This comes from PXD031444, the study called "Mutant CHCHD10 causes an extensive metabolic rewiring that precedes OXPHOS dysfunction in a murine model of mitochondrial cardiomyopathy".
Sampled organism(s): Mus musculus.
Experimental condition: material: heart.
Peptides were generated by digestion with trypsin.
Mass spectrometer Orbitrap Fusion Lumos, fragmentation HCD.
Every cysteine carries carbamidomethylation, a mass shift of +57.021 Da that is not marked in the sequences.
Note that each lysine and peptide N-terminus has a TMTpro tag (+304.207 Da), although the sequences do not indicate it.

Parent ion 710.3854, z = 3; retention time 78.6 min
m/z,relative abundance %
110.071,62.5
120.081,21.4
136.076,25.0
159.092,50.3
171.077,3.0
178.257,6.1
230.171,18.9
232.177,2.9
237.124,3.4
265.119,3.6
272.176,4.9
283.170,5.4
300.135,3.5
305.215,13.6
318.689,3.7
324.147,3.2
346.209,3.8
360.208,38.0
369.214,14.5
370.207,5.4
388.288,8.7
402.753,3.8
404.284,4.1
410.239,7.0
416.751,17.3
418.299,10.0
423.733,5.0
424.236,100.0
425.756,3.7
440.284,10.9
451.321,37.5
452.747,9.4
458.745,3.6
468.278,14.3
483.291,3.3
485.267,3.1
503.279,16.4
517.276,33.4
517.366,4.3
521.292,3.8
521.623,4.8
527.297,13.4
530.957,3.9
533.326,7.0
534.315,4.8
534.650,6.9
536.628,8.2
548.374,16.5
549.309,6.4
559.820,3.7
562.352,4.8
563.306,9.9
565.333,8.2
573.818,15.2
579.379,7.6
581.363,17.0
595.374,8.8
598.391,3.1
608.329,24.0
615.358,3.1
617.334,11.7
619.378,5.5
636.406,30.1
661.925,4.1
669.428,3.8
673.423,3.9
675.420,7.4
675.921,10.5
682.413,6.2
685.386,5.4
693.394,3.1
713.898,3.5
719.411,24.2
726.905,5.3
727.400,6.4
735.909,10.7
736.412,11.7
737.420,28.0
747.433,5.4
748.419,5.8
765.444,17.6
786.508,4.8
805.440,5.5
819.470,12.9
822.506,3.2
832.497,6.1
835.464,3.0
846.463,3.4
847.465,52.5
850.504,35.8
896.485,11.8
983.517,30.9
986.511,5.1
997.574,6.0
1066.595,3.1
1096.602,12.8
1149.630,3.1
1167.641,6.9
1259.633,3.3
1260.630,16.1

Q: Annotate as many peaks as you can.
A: 451.321 (y1), 579.379 (y2), 636.406 (y3), 765.444 (y4), 896.485 (y5), 983.517 (y6), 1096.602 (y7), 468.278 (b1), 581.363 (b2), 847.465 (b4), 424.236 (b4++), 517.276 (b5++), 573.818 (b6++), 617.334 (b7++), 562.352 (y2-NH3), 619.378 (y3-NH3), 747.433 (y4-H2O), 748.419 (y4-NH3), 608.329 (b7-H2O++), 440.284 (a1), 682.413 (a3), 819.470 (a4), 324.147 (int(HW)), 110.071 (immonium H), 136.076 (immonium Y), 159.092 (immonium W), 305.215 (tag ion)

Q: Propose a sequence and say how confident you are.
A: YLEHWLSMEGQK (99%)

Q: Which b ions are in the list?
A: b1, b2, b4, b5, b6 and b7.

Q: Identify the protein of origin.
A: Phosphoenolpyruvate carboxykinase [GTP], mitochondrial (Pck2, Q8BH04), residues 511 to 522.

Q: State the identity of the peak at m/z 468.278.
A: m/z 468.278 = b1; the first residue (Y), charge 1+.

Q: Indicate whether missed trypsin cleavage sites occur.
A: No.